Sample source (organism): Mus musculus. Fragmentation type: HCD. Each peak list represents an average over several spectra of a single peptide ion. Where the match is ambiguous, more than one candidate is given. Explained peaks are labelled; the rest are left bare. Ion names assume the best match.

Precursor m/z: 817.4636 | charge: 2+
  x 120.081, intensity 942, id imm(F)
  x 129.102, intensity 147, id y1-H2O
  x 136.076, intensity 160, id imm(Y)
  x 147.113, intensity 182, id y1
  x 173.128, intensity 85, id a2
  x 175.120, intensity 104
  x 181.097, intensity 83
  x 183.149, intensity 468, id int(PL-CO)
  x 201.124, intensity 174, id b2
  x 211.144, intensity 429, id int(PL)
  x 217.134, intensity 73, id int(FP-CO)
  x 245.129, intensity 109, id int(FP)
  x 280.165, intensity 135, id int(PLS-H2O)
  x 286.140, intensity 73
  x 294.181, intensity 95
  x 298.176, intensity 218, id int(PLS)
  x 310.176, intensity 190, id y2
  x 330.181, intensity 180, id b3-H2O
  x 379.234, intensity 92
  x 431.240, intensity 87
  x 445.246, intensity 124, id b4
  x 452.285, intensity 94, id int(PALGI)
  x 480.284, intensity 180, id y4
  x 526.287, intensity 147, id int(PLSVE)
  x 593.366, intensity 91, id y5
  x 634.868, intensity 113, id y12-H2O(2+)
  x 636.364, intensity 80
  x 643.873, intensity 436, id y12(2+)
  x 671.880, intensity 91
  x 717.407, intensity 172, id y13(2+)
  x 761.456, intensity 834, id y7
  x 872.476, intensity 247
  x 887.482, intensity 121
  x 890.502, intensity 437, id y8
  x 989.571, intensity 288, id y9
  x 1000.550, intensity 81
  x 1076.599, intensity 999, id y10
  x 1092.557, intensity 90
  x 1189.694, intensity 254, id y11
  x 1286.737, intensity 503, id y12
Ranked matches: {"LSFPLSVEPALGIYK": "very high, 99%"}
Elemental formula: C79H124N16O21
Cleavages seen: 11 of 14
Protein match: Pregnancy zone protein (Pzp, Q61838)
Residues: 188-202
Taxon: Mus musculus
Order not shown by the fragments: L1-S2, P9-A10, G12-I13